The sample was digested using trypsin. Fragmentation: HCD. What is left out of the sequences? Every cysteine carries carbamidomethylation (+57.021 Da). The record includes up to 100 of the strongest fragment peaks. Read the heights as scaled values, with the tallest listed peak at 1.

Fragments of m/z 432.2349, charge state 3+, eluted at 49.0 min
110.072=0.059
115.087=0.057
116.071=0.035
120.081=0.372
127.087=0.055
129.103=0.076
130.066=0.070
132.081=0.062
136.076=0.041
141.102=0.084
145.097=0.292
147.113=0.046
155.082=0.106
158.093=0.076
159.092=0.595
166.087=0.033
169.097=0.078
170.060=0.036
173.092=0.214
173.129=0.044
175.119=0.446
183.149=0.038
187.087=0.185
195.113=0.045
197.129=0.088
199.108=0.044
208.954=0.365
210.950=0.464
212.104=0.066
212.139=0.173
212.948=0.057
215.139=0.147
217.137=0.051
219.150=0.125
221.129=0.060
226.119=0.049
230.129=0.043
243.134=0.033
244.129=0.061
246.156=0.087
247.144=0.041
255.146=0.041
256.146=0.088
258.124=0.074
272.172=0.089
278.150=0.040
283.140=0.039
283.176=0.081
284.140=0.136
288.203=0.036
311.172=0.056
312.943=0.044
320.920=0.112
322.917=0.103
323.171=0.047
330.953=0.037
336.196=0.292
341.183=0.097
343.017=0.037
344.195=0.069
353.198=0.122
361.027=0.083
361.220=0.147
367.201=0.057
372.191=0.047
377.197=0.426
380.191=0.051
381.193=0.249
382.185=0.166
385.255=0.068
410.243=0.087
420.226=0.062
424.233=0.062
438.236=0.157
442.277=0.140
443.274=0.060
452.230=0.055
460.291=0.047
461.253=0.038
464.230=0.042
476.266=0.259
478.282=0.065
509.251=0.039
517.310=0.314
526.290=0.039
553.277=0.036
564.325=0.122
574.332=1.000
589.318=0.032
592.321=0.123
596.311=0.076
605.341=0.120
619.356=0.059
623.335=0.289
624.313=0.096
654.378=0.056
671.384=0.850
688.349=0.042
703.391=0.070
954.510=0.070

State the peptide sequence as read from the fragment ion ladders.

The precursor m/z of 432.2349 at charge 3+ translates to a neutral mass of 1293.683 Da.

y-ion series, C-terminus onward, starting at 19.018 (water plus a proton):
y1 175.119: +156.101 = R
y3 361.220: +186.101 = a gap that could be S + V
y4 460.291: +99.071 = V
y5 517.310: +57.019 = G
y6 574.332: +57.022 = G
y7 671.384: +97.052 = P
y9 954.510: +283.126 = a gap that could be P + W
Step from the last y ion to MH+: 340.18 = an open gap

b ions: N-terminus first, starting mass one proton (1.007):
b2 173.092: +172.085 = a gap that could be A + T
b3 244.129: +71.037 = A
b4 341.183: +97.054 = P
b5 438.236: +97.053 = P
b6 624.313: +186.077 = W

So far the sequence reads <172.085>APPWPGGV<186.101>R, with masses in place of the unread parts.

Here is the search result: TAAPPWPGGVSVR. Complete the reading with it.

TA weighs 172.085, for the gap of 172.085.
SV weighs 186.100, for the gap of 186.101.
Whole peptide: calculated 1293.683 Da, measured 1293.683.

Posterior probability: 99%
Peak labels: y1 (175.119) | y3 (361.220) | y4 (460.291) | y5 (517.310) | y6 (574.332) | y7 (671.384) | y7^2+ (336.196) | y9 (954.510) | y10^2+ (526.290) | b2 (173.092) | b3 (244.129) | b4 (341.183) | b5 (438.236) | b6 (624.313) | y1-17 (158.093) | y3-17 (344.195) | y4-18 (442.277) | b2-18 (155.082) | b3-18 (226.119) | b4-18 (323.171) | b5-18 (420.226) | a2 (145.097) | a5 (410.243) | internal AP-28 (141.102) | internal AP (169.097) | internal PP (195.113) | internal PGG (212.104) | internal PW-28 (256.146) | internal PW (284.140) | internal PGGV (311.172) | internal PPW (381.193) | internal APPW (452.230) | imm W (159.092)